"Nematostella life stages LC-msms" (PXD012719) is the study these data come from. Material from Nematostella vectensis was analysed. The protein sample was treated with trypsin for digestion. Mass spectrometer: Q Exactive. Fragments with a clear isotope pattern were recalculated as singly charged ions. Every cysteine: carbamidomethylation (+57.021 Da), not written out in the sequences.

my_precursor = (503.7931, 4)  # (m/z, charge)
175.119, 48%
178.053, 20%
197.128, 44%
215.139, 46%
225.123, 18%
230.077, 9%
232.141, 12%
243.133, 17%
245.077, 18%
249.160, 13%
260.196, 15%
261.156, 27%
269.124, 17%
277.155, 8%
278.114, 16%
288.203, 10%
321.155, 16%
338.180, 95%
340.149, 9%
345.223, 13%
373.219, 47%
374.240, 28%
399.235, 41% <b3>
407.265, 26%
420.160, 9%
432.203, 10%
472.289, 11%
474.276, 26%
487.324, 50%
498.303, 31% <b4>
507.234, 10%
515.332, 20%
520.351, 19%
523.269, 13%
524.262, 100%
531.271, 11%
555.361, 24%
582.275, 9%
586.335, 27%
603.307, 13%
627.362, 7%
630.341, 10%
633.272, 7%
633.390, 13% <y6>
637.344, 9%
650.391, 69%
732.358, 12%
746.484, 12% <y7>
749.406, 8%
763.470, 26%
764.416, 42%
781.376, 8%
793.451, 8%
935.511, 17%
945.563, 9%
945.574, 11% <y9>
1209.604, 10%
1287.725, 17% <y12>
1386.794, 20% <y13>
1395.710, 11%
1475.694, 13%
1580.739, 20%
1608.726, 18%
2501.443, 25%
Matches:
1. RLEVQVDNLAQLASSLKK, probable
Share of listed intensity explained: 10%; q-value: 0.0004; Source protein: Uncharacterized protein (NEMVEDRAFT_v1g171362, A7SJR5); Position in protein: 825-842; Taxon: Nematostella vectensis; Precursor neutral mass: 2011.143 Da